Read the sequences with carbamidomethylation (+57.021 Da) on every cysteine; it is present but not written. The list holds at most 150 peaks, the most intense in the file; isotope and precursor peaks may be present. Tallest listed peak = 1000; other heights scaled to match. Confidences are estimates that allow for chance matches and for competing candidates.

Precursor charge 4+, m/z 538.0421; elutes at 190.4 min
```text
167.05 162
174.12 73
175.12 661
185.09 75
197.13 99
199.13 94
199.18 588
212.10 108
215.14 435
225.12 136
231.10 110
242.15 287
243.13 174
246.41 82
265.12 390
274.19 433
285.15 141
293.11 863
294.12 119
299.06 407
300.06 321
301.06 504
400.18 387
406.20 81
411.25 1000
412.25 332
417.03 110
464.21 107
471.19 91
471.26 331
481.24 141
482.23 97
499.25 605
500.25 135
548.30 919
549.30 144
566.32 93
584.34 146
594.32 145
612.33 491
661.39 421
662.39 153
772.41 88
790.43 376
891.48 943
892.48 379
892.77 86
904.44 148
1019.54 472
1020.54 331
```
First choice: (+27.99)-KQDVIYELIQTELHHVR
Chance of being right: 0.90
Modified residues: formylation on the N-terminus
Elemental formula: C96H153N27O29
Share of listed intensity explained: 79%
From protein: Rho guanine nucleotide exchange factor 2 (Arhgef2, Q60875)
Residues: 237-253
Species: Mus musculus
Peak assignments: y1 = 175.12; int. EL-CO = 215.14; int. EL-H2O = 225.12; int. TE = 231.10; int. IQ = 242.15; int. EL = 243.13; int. YE-CO = 265.12; y2 = 274.19; b2 = 285.15; int. YE = 293.11; int. YE 13C = 294.12; b3 = 400.18; int. IYE = 406.20; y3 = 411.25; y3 13C = 412.25; a4 = 471.26; b4-H2O = 481.24; b4 = 499.25; b4 13C = 500.25; y4 = 548.30; y4 13C = 549.30; a5 = 584.34; b5-H2O = 594.32; b5 = 612.33; y5 = 661.39; y5 13C = 662.39; y6 = 790.43; y7 = 891.48; y7 13C = 892.48; b7 = 904.44; y8 = 1019.54; y8 13C = 1020.54

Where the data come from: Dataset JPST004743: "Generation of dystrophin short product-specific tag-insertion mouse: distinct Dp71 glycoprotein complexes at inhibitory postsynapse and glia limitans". Sample source (organism): Mus musculus. The study built a mouse with a hemagglutinin (HA) tag inserted specifically into the short dystrophin product Dp71, to follow native Dp71 expression in the brain. Anti-HA pull-downs were used to find Dp71 binding partners in synaptic and glial complexes. The one run deposited comes from the tag-insertion (transgenic) mouse. The proteins were cleaved with trypsin. Spectra from Q Exactive, fragmentation method HCD.